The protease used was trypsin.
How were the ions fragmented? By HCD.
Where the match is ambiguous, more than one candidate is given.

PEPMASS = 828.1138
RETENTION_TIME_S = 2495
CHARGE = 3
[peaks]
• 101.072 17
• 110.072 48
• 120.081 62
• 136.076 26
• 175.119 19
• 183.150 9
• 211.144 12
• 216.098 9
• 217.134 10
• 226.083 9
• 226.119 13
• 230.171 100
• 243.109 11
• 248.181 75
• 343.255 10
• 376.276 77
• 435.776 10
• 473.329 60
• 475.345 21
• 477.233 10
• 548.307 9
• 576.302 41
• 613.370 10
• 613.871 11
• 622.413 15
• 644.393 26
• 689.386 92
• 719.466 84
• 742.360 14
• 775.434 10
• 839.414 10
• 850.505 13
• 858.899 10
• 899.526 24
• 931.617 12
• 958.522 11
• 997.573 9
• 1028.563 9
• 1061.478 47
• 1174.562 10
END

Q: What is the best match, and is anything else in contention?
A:
- (tmt)-C(cam)SVLPLSQNQEFMPFVK(tmt): almost certain, 99%

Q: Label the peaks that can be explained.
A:
m/z 376.276: y1
m/z 475.345: y2
m/z 622.413: y3
m/z 719.466: y4
m/z 850.505: y5
m/z 997.573: y6
m/z 477.233: b2
m/z 576.302: b3
m/z 689.386: b4
m/z 899.526: b6
m/z 548.307: a3
m/z 183.150: int(LP-CO)
m/z 211.144: int(LP)
m/z 216.098: int(SQ)
m/z 243.109: int(QN)
m/z 101.072: Imm-Q
m/z 120.081: Imm-F
m/z 230.171: cleaved tag